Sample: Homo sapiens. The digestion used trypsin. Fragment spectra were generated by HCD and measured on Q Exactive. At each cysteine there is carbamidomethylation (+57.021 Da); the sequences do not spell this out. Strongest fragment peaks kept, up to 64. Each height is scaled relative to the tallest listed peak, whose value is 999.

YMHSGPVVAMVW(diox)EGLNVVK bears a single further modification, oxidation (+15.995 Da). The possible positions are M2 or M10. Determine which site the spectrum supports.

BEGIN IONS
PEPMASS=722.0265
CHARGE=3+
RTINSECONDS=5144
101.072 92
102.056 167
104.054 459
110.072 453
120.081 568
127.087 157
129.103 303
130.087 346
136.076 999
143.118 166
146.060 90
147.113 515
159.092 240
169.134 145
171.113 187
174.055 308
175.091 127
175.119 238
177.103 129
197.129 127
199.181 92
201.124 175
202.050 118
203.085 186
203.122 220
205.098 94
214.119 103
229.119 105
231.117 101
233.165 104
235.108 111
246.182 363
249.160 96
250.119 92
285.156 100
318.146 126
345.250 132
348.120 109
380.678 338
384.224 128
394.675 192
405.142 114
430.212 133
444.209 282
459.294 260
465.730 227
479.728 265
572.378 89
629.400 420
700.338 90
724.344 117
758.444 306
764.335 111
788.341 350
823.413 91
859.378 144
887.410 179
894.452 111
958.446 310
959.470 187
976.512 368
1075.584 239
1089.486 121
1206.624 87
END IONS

Result: site M2, YM(ox)HSGPVVAMVW(diox)EGLNVVK. Checked against b8++ at 444.209, b7 at 788.341 and b9 at 958.446: M2 fits, no fit for M10.

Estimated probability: 85%
Fragment annotation: {"y1": 147.113, "y2": 246.182, "y3": 345.250, "y4": 459.294, "y5": 572.378, "y6": 629.400, "y7": 758.444, "y8": 976.512, "y9": 1075.584, "y10": 1206.624, "b7": 788.341, "b7++": 394.675, "b8": 887.410, "b8++": 444.209, "b9": 958.446, "b9++": 479.728, "b10": 1089.486, "y1-H2O": 129.103, "y1-NH3": 130.087, "b7-CH4SO": 724.344, "b8-CH4SO": 823.413, "b9-CH4SO": 894.452, "internal VA-CO": 143.118, "internal PV-CO": 169.134, "internal VA": 171.113, "internal AM-CO": 175.091, "internal PV": 197.129, "internal AM": 203.085, "internal MV-CO": 203.122, "internal NV": 214.119, "internal MV": 231.117, "internal GLN": 285.156, "internal VW(diox)": 318.146, "internal W(diox)E": 348.120, "internal GLNV": 384.224, "internal W(diox)EG": 405.142, "immonium E": 102.056, "immonium M": 104.054, "immonium H": 110.072, "immonium Y": 136.076, "immonium W": 159.092}